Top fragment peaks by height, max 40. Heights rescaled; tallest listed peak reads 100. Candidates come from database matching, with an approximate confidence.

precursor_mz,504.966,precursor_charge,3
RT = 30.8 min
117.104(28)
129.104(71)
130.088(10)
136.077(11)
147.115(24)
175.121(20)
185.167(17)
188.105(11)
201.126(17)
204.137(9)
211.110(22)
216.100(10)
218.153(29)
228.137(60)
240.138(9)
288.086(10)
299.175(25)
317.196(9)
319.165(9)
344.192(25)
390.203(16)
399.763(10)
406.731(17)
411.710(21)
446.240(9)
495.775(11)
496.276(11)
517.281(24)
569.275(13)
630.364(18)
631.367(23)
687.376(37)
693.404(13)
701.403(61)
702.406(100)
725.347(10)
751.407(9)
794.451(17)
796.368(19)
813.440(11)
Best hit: KIVDKEIPVENTK
Certainty: 0.60
Lower-ranked matches: none
Observed mass: 1511.876 Da
Annotated peaks: 129.104 y1-H2O, 130.088 y1-NH3, 147.115 y1, 344.192 y6²⁺, 687.376 y6

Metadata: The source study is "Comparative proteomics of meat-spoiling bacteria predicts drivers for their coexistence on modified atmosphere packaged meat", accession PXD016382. The sample: material: bacterial cells; medium: meat simulation medium; time: exponential growth phase. Proteolysis was carried out with trypsin. Mass spectrometer: Q Exactive HF-X. Fragmentation method: HCD.